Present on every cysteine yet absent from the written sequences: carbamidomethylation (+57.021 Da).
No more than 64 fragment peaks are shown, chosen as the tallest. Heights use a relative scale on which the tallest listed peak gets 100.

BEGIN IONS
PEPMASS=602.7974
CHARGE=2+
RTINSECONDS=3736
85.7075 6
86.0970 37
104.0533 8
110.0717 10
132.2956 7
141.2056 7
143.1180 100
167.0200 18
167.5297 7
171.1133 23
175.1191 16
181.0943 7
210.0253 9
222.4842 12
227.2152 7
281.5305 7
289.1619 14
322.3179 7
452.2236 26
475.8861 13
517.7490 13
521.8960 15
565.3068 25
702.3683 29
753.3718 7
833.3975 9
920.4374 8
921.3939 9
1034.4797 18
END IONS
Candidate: GLGGSMHIYNR (very strong, 99%)
Modifications: none; Chemical formula: C51H81N17O15S; Monoisotopic mass: 1203.5819 Da; Error: -1.4 ppm; Intensity explained: 73%; Cleavages seen: 8 of 10; Neutral mass: 1203.580 Da; Residues the ladder does not order: G1-L2
Peak identities: 86.0970 [Imm-L/I], 104.0533 [Imm-M], 110.0717 [Imm-H], 143.1180 [a2], 171.1133 [b2], 175.1191 [y1], 289.1619 [y2], 452.2236 [y3], 517.7490 [y9^2], 565.3068 [y4], 702.3683 [y5], 753.3718 [b8], 833.3975 [y6], 920.4374 [y7], 1034.4797 [y9]

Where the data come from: The specimen is from Chlamydomonas reinhardtii. Methanol/ammonium acetate precipitation, DTT reduction, iodoacetamide alkylation, trypsin digestion; nanoLC (C18, 160 min gradient) on Q Exactive Plus, positive mode DDA, HCD top10. The protein sample was treated with trypsin for digestion.